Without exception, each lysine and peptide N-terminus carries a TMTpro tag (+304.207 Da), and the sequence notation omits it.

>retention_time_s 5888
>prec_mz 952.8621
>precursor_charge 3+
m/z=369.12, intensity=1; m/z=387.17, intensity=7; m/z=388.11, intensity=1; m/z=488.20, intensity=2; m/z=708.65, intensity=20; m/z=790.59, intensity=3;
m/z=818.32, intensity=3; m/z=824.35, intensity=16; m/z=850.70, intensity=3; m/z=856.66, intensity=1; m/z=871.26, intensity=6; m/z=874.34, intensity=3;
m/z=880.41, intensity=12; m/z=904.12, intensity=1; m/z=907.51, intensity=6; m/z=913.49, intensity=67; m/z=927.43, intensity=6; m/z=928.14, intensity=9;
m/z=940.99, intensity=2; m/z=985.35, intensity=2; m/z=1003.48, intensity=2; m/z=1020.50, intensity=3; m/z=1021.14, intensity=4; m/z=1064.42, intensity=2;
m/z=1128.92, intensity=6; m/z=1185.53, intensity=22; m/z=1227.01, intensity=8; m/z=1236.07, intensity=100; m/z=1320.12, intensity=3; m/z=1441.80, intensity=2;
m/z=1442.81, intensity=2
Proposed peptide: TFTVTEKPEVIDASELTPAVT
Match probability: 99%
Modified residues: only the fixed ones
Formula: C116[13C]14H212N24[15N]4O42
Calculated mass: 2855.5665 Da
Error: -0.7 ppm
Share of listed intensity explained: 80%
Protein match: Immunoglobulin G-binding protein G (spg, P06654)
Location: 277-297
Peptide ends: one end was not made by the enzyme
Matched peaks: {"387.17": "y4", "388.11": "y4 13C", "488.20": "y5", "708.65": "b7++", "871.26": "b10++", "913.49": "b20+++", "927.43": "b11++", "1003.48": "y10", "1020.50": "b13++", "1064.42": "b14++", "1128.92": "b15++", "1185.53": "b16++", "1227.01": "b17-H2O++ or b17-NH3++", "1236.07": "b17++", "1320.12": "b19++", "1441.80": "y14", "1442.81": "y14 13C"}

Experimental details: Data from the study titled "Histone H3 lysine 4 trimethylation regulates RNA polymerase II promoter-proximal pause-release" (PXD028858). Species of origin: Mus musculus. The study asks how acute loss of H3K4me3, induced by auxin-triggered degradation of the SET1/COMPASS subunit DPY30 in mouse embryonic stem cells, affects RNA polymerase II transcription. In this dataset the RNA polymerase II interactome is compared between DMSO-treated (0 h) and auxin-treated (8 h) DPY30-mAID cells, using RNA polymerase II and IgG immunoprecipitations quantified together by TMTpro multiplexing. The sample: strain: E14 embryonic stem cells, DPY30-mAID; material: cells; extract: immunoprecipitate; mixed conditions: vehicle (DMSO) 0 h and auxin 8 h; anti-RNA polymerase II and IgG control pull-downs. Digested with trypsin. Which instrument and fragmentation? Orbitrap Fusion Lumos and CID. Expect fragment mass errors of up to 0.5 m/z.